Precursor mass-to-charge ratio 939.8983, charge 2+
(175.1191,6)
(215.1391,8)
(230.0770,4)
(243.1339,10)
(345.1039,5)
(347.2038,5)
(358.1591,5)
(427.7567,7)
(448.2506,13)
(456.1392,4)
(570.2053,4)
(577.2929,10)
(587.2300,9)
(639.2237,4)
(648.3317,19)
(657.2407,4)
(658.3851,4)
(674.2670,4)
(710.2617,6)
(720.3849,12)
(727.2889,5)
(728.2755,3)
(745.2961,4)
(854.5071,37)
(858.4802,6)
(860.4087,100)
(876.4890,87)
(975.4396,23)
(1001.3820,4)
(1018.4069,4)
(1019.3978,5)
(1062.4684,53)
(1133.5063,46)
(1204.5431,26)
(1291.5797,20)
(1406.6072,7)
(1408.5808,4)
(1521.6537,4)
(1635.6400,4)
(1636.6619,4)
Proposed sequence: LEDNDSAASDPDAETTAR picked at isotope +1, probability 0.85; else LEDN(deam)DSAASDPDAETTAR, probability 0.05
Modifications: none
Formula: C73H116N22O36
Matched intensity: 67%
Organism: Homo sapiens
Observed mass: 1877.782 Da (M+1 peak)
Annotated peaks (first sequence): [(175.1191, "y1"), (215.1391, "a2"), (230.0770, "internal DN"), (243.1339, "b2"), (345.1039, "internal DND"), (347.2038, "y3"), (358.1591, "b3"), (448.2506, "y4"), (570.2053, "b5-NH3"), (577.2929, "y5"), (587.2300, "b5"), (648.3317, "y6"), (657.2407, "b6-NH3"), (674.2670, "b6"), (727.2889, "b7-H2O"), (728.2755, "b7-NH3"), (745.2961, "b7"), (860.4087, "y8"), (975.4396, "y9"), (1062.4684, "y10"), (1133.5063, "y11"), (1204.5431, "y12"), (1291.5797, "y13"), (1406.6072, "y14")]

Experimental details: Species: Homo sapiens. The sample: run type: fraction series; strain: Jurkat; material: cell lysate; extract: ubiquitinated peptides (COFRADIC enrichment); method: Q Exactive. Proteolysis was carried out with trypsin. Fragment ions were generated by HCD.